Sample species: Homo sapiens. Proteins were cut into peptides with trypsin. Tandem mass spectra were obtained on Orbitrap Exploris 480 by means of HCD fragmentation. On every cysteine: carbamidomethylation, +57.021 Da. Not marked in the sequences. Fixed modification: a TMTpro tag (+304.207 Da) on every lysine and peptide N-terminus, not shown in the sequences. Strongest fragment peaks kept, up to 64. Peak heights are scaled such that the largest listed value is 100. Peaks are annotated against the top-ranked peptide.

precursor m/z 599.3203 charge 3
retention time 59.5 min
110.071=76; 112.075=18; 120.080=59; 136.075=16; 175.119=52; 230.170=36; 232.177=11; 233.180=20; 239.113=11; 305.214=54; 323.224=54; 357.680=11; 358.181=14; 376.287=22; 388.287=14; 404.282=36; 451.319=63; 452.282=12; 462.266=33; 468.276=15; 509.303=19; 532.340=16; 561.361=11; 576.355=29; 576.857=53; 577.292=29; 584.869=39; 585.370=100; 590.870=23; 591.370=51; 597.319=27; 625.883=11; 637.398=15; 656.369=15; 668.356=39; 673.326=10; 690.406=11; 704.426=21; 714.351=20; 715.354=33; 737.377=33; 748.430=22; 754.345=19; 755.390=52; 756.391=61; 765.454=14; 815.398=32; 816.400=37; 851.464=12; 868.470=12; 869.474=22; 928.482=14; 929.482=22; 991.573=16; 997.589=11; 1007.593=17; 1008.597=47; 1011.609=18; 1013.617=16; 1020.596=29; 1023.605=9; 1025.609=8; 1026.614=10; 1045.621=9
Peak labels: 175.119 [y(1)], 462.266 [y(4)], 577.292 [y(5)], 714.351 [y(6)], 357.680 [y(6)++], 815.398 [y(7)], 928.482 [y(8)], 468.276 [b(1)], 597.319 [b(2)], 668.356 [b(3)], 755.390 [b(4)], 868.470 [b(5)], 737.377 [b(4)-H2O], 110.071 [Imm-H], 136.075 [Imm-Y], 305.214 [intact tag]
Peptide: YEASILTHDSSIR (99%)
Modified residues: only the fixed ones
Elemental formula: C72[13C]7H127N19[15N]2O26
Monoisotopic mass: 1794.9437 Da
Precursor error: -2.6 ppm
Bond coverage: 10 of 12
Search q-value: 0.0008
From protein: Fibrinogen gamma chain (FGG, P02679)
Residues: 122-134
Organism: Homo sapiens
Measured neutral mass: 1794.939 Da
Order taken from the database: S10-I12